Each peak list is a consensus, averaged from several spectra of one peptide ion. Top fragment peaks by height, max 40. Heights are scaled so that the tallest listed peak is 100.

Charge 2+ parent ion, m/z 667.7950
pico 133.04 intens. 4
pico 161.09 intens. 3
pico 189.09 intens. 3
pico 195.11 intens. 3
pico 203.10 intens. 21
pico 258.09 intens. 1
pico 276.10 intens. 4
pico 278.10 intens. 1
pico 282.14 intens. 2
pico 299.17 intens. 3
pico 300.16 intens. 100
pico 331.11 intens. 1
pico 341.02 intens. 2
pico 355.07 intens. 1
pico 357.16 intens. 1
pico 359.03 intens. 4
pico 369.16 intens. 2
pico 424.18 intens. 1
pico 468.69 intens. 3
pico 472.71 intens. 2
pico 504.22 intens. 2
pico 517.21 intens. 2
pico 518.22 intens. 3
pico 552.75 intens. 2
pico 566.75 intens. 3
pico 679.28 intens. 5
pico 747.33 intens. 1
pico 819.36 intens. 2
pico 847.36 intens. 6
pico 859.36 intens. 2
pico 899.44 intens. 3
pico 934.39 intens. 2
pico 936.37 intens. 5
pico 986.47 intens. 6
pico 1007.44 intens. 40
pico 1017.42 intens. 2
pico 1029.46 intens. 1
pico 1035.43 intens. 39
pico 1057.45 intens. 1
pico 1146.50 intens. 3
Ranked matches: {"TSC(cam)SSRPC(cam)VPPS": "99%"}
Mods: carbamidomethylation on C3 and carbamidomethylation on C8; Formula: C52H87N17O20S2; Calculated mass: 1333.5755 Da; Explained intensity: 85%; Bond coverage: 7 of 11; Order taken from the database: T1-S2, S5-R6, P7-C8, P11-S12
Assignments:
y2+	203.10
y3+	300.16
y8+	899.44
y9+	986.47
y10+	1146.50
b2+	189.09
b6+	679.28
b8+	936.37
b8++	468.69
b9+	1035.43
b9++	518.22
b10++	566.75
y3-H2O+	282.14
b3-H2O+	331.11
b9-H2O+	1017.42
a2+	161.09
a9+	1007.44
int. PP	195.11
int. PC(cam)	258.09
int. PC(cam)V	357.16
C(cam) immonium	133.04

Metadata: The sample is from Homo sapiens. Fragmentation type: HCD.